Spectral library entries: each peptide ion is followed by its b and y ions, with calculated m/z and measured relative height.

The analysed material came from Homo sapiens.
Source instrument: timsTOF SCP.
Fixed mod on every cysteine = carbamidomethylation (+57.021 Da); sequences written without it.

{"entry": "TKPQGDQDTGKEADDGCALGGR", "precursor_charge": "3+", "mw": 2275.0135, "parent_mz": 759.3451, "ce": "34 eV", "mz": [230.150, 289.162, 402.246, 455.261, 473.283, 560.738, 624.786, 633.314, 643.305, 690.335, 703.820, 761.334, 793.850, 911.387, 991.426, 1023.943], "y": [45.1, 15.5, 12.7, 28.2, 35.2, 35.2, 69.0, 26.0, 26.8, 19.0, 36.6, 62.0, 100.0, 56.3, 36.6, 38.0], "ann": ["b2", "y3", "y4", "b4", "y5", "y11²⁺", "y12²⁺", "y6", "b12²⁺", "y7", "y14²⁺", "y15²⁺", "b15²⁺", "y18²⁺", "y10", "y20²⁺"]}

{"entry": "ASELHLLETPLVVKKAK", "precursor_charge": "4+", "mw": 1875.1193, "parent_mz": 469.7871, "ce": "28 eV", "mz": [346.245, 393.284, 441.810, 474.340, 492.334, 538.262, 546.290, 573.408, 651.346, 672.477, 764.430, 785.561, 882.614, 1204.657], "y": [41.4, 31.9, 43.5, 100.0, 41.9, 35.6, 20.9, 22.5, 41.4, 25.7, 53.4, 36.1, 16.7, 11.0], "ann": ["y3", "y7²⁺", "y8²⁺", "y4", "y9²⁺", "b5", "b10²⁺", "y5", "b6", "y6", "b7", "y7", "y8", "b11"]}

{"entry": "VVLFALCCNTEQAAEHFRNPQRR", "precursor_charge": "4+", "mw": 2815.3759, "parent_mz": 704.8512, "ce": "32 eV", "mz": [199.144, 312.228, 335.691, 459.279, 459.297, 487.276, 530.334, 555.805, 643.418, 655.845, 691.363, 927.459, 963.479, 973.544, 1007.475], "y": [68.6, 50.0, 34.9, 82.6, 33.7, 100.0, 37.2, 45.3, 24.4, 77.9, 88.4, 67.4, 45.3, 53.5, 81.4], "ann": ["b2", "b3", "y5²⁺", "y3", "b4", "y7²⁺", "b5", "y8²⁺", "b6", "y10²⁺", "y11²⁺", "y15²⁺", "b8", "y7", "y16²⁺"]}

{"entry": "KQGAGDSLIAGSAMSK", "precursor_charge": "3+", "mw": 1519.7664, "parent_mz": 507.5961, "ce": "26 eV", "mz": [234.145, 365.185, 379.196, 385.219, 436.222, 442.241, 523.254, 540.274, 557.268, 580.276, 644.300, 644.322, 651.313, 757.384, 764.397], "y": [39.4, 15.3, 48.9, 16.1, 8.0, 41.6, 35.0, 62.8, 35.8, 62.1, 54.0, 27.7, 33.6, 100.0, 35.0], "ann": ["y2", "y3", "b8²⁺", "b4", "y4", "b5", "y5", "y11²⁺", "b6", "y6", "b7", "b14²⁺", "y7", "b8", "y8"]}

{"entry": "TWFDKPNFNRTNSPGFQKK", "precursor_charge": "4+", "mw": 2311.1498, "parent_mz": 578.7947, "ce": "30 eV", "mz": [275.208, 288.134, 352.708, 396.224, 403.266, 435.203, 453.246, 550.230, 607.356, 638.841, 704.344, 704.409, 761.365, 775.377, 791.441, 817.924, 939.484, 955.453], "y": [42.5, 33.6, 28.3, 38.9, 46.0, 77.0, 56.6, 59.3, 45.1, 100.0, 44.2, 20.3, 29.2, 59.3, 46.9, 62.0, 17.7, 31.0], "ann": ["y2", "b2", "y6²⁺", "y7²⁺", "y3", "b3", "y8²⁺", "b4", "y5", "y11²⁺", "b11²⁺", "y6", "b12²⁺", "b6", "y7", "y14²⁺", "y16²⁺", "b16²⁺"]}

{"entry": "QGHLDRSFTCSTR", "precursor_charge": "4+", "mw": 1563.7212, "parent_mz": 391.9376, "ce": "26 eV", "mz": [276.167, 323.146, 354.183, 363.199, 471.233, 507.743, 523.229, 551.257, 621.798, 624.277, 690.328, 794.390], "y": [24.4, 16.3, 20.2, 100.0, 19.7, 21.6, 27.1, 16.3, 12.7, 16.3, 25.5, 10.2], "ann": ["y2", "b3", "b6²⁺", "y3", "b8²⁺", "y8²⁺", "y4", "b5", "y10²⁺", "y5", "y11²⁺", "b7"]}

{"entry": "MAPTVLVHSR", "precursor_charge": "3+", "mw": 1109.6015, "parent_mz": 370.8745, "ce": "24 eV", "mz": [262.151, 306.185, 399.210, 401.185, 406.243, 454.769, 498.278, 611.362, 710.431, 811.478], "y": [51.6, 78.1, 72.7, 45.3, 41.4, 69.5, 35.2, 100.0, 30.5, 39.1], "ann": ["y2", "y5²⁺", "y3", "b4", "y7²⁺", "y8²⁺", "y4", "y5", "y6", "y7"]}

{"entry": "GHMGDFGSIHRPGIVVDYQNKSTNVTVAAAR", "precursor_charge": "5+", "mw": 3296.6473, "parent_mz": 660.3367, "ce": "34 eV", "mz": [317.193, 326.128, 383.150, 388.230, 487.299, 498.177, 520.224, 559.320, 588.346, 598.275, 616.341, 680.371, 687.415, 702.266, 731.854, 761.902, 781.388, 789.298, 819.416, 888.436, 902.383, 989.537, 1039.441, 1195.542], "y": [55.3, 51.6, 19.2, 64.8, 81.3, 37.9, 16.9, 39.7, 100.0, 26.9, 14.6, 32.9, 22.8, 18.3, 23.3, 25.1, 4.1, 4.1, 32.9, 28.8, 19.2, 15.5, 18.3, 16.4], "ann": ["y3", "b3", "b4", "y4", "y5", "b5", "b10²⁺", "y11²⁺", "y6", "b11²⁺", "y12²⁺", "y13²⁺", "y7", "b7", "b14²⁺", "y14²⁺", "b15²⁺", "b8", "y15²⁺", "b17²⁺", "b9", "y10", "b10", "b11"]}